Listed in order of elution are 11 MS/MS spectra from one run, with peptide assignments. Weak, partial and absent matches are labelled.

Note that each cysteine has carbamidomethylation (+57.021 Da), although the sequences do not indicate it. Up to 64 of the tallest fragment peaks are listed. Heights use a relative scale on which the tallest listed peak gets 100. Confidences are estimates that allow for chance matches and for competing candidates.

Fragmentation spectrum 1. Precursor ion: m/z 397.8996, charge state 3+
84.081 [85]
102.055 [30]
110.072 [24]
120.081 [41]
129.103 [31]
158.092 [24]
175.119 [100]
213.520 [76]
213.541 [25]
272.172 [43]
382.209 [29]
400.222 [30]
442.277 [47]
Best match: KPSSPVGPAVPR
Reliability: 90%
Modifications: none; Precursor error: -0.2 ppm; Intensity explained: 61%
Explained peaks:
84.081 [85] = immonium K-NH3
102.055 [30] = ?
110.072 [24] = ?
120.081 [41] = ?
129.103 [31] = ?
158.092 [24] = y1-NH3
175.119 [100] = y1
213.520 [76] = ?
213.541 [25] = ?
272.172 [43] = y2
382.209 [29] = b4-H2O
400.222 [30] = b4
442.277 [47] = y4

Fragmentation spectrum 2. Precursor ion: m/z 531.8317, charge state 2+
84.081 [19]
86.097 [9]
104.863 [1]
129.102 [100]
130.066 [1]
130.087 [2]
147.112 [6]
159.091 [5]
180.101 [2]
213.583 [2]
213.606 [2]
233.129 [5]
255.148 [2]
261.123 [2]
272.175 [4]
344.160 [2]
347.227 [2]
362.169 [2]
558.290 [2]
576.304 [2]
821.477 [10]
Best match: IKPYTLTVK
Reliability: 90%
Modifications: none; Precursor error: +0.3 ppm; Intensity explained: 83%
Explained peaks:
84.081 [19] = immonium K-NH3
86.097 [9] = immonium L/I
104.863 [1] = ?
129.102 [100] = y1-H2O
130.066 [1] = ?
130.087 [2] = y1-NH3
147.112 [6] = y1
159.091 [5] = ?
180.101 [2] = ?
213.583 [2] = ?
213.606 [2] = ?
233.129 [5] = ?
255.148 [2] = ?
261.123 [2] = ?
272.175 [4] = y5-H2O++
344.160 [2] = ?
347.227 [2] = y3
362.169 [2] = ?
558.290 [2] = ?
576.304 [2] = ?
821.477 [10] = y7

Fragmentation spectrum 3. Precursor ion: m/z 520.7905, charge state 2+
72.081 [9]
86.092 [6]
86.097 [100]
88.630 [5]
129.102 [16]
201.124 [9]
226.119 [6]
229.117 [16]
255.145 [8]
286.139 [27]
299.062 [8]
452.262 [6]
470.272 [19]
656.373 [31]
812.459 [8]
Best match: IDGVSVPTPR
Reliability: 90%
Modifications: none; Precursor error: +0.2 ppm; Intensity explained: 85%
Explained peaks:
72.081 [9] = immonium V
86.092 [6] = ?
86.097 [100] = immonium L/I
88.630 [5] = ?
129.102 [16] = ?
201.124 [9] = a2
226.119 [6] = ?
229.117 [16] = b2
255.145 [8] = y2-NH3
286.139 [27] = b3
299.062 [8] = ?
452.262 [6] = y4-H2O
470.272 [19] = y4
656.373 [31] = y6
812.459 [8] = y8

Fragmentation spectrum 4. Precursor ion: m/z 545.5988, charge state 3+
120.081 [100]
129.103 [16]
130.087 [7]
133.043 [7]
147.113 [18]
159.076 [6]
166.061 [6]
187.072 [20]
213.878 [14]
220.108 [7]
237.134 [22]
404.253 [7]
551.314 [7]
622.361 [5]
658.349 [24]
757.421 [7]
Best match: VHSECLTGEAFGSLK
Reliability: 90%
Modifications: only the fixed ones; Precursor error: -1.5 ppm; Intensity explained: 79%
Explained peaks:
120.081 [100] = immonium F
129.103 [16] = y1-H2O
130.087 [7] = y1-NH3
133.043 [7] = immonium C(cam)
147.113 [18] = y1
159.076 [6] = int TG
166.061 [6] = ?
187.072 [20] = int GE
213.878 [14] = ?
220.108 [7] = ?
237.134 [22] = b2
404.253 [7] = y4
551.314 [7] = y5
622.361 [5] = y6
658.349 [24] = ?
757.421 [7] = ?

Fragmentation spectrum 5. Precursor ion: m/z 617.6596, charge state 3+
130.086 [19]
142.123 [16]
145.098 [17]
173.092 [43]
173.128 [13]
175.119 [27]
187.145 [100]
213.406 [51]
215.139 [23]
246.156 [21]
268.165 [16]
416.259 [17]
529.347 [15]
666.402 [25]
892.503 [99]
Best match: ATLTTIDNEPEHLAVAR
Reliability: 90%
Modifications: none; Precursor error: +1.9 ppm; Intensity explained: 80%
Explained peaks:
130.086 [19] = ?
142.123 [16] = ?
145.098 [17] = a2
173.092 [43] = b2
173.128 [13] = ?
175.119 [27] = y1
187.145 [100] = int TL-CO
213.406 [51] = ?
215.139 [23] = int TL
246.156 [21] = y2
268.165 [16] = b3-H2O
416.259 [17] = y4
529.347 [15] = y5
666.402 [25] = y6
892.503 [99] = y8

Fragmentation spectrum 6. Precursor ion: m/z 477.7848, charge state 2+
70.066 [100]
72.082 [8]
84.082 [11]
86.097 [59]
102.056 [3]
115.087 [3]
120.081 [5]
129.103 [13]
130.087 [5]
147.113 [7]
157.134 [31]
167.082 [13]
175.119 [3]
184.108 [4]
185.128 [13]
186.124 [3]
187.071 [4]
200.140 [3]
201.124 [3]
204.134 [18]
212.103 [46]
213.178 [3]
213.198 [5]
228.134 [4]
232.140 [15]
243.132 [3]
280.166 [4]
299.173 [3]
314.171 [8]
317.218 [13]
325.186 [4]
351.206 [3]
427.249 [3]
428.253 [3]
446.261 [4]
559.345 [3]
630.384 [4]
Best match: PNIALELGK
Reliability: 99%
Modifications: none; Precursor error: +0.5 ppm; Intensity explained: 84%
Explained peaks:
70.066 [100] = immonium P
72.082 [8] = ?
84.082 [11] = immonium K-NH3
86.097 [59] = immonium L/I
102.056 [3] = immonium E
115.087 [3] = ?
120.081 [5] = ?
129.103 [13] = y1-H2O
130.087 [5] = y1-NH3
147.113 [7] = y1
157.134 [31] = int IA-CO
167.082 [13] = ?
175.119 [3] = ?
184.108 [4] = a2
185.128 [13] = int IA
186.124 [3] = y2-H2O
187.071 [4] = ?
200.140 [3] = int NI-CO
201.124 [3] = ?
204.134 [18] = y2
212.103 [46] = b2
213.178 [3] = ?
213.198 [5] = ?
228.134 [4] = int NI
232.140 [15] = ?
243.132 [3] = int LE
280.166 [4] = ?
299.173 [3] = int NIA
314.171 [8] = int ALE
317.218 [13] = y3
325.186 [4] = b3
351.206 [3] = ?
427.249 [3] = ?
428.253 [3] = y4-H2O
446.261 [4] = y4
559.345 [3] = y5
630.384 [4] = y6

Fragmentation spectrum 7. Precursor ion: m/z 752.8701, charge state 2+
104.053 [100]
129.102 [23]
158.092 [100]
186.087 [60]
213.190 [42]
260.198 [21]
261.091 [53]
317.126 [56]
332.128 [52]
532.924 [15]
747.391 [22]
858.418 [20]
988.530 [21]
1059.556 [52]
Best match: NAMEAIQADDSVLK
Reliability: 90%
Modifications: none; Precursor error: +1.2 ppm; Intensity explained: 91%
Explained peaks:
104.053 [100] = immonium M
129.102 [23] = y1-H2O
158.092 [100] = a2
186.087 [60] = b2
213.190 [42] = ?
260.198 [21] = y2
261.091 [53] = int ME
317.126 [56] = b3
332.128 [52] = int AME
532.924 [15] = ?
747.391 [22] = y7
858.418 [20] = y8-NH3
988.530 [21] = y9
1059.556 [52] = y10

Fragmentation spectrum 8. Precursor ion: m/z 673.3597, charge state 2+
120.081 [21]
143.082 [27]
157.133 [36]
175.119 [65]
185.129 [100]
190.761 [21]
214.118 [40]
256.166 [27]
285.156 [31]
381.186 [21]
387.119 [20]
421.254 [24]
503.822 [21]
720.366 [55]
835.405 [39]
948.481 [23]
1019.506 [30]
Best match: IAAAAIDSPDVFR
Reliability: 99%
Modifications: none; Precursor error: +0.8 ppm; Intensity explained: 86%
Explained peaks:
120.081 [21] = immonium F
143.082 [27] = int AA
157.133 [36] = a2
175.119 [65] = y1
185.129 [100] = b2
190.761 [21] = ?
214.118 [40] = int AAA
256.166 [27] = b3
285.156 [31] = int AAAA
381.186 [21] = ?
387.119 [20] = ?
421.254 [24] = y3
503.822 [21] = ?
720.366 [55] = y6
835.405 [39] = y7
948.481 [23] = y8
1019.506 [30] = y9

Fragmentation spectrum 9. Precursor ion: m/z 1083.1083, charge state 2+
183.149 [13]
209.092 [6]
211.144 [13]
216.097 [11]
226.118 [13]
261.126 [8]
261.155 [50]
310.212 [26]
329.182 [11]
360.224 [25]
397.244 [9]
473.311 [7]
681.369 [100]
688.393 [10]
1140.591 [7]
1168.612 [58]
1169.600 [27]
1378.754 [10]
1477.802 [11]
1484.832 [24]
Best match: RPVVNDPVYGAPIVSQLVNK
Reliability: 90%
Modifications: none; Precursor error: +0.7 ppm; Intensity explained: 89%
Explained peaks:
183.149 [13] = int PI-CO
209.092 [6] = ?
211.144 [13] = int PI
216.097 [11] = int SQ
226.118 [13] = int GAP
261.126 [8] = ?
261.155 [50] = y2
310.212 [26] = int PIV
329.182 [11] = int SQL
360.224 [25] = y3
397.244 [9] = int PIVS
473.311 [7] = y4
681.369 [100] = b6
688.393 [10] = y6
1140.591 [7] = ?
1168.612 [58] = b11
1169.600 [27] = ?
1378.754 [10] = b13
1477.802 [11] = b14
1484.832 [24] = y14

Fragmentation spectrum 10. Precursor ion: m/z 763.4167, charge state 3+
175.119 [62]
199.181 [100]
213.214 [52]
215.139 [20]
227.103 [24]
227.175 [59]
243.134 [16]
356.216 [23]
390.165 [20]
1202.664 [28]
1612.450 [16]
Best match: LLEIEPEYVVCSNGAVVLKR
Reliability: 60%
Explained peaks:
175.119 [62] = y1
199.181 [100] = a2
213.214 [52] = ?
215.139 [20] = int LE-CO
227.103 [24] = int EP
227.175 [59] = b2
243.134 [16] = int LE
356.216 [23] = b3
390.165 [20] = int PEY
1202.664 [28] = y11
1612.450 [16] = ?

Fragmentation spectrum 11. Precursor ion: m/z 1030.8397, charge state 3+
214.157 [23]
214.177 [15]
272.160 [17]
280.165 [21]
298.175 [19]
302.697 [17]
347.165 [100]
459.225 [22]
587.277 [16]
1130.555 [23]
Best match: VATPVFDGAFEDEIAGLLDSTIPNRDGDR
Reliability: 60%
Explained peaks:
214.157 [23] = ?
214.177 [15] = ?
272.160 [17] = b3
280.165 [21] = int TPV-H2O
298.175 [19] = int TPV
302.697 [17] = ?
347.165 [100] = y3
459.225 [22] = int PVFD
587.277 [16] = ?
1130.555 [23] = y10

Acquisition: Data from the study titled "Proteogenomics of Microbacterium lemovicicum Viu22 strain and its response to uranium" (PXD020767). Sample origin: Microbacterium sp. LEw-1055. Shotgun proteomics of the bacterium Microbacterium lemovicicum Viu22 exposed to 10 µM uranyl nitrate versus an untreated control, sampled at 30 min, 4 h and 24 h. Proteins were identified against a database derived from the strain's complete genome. Experimental condition: strain: Viu22. Enzyme: trypsin. For these measurements the instrument was Q Exactive HF.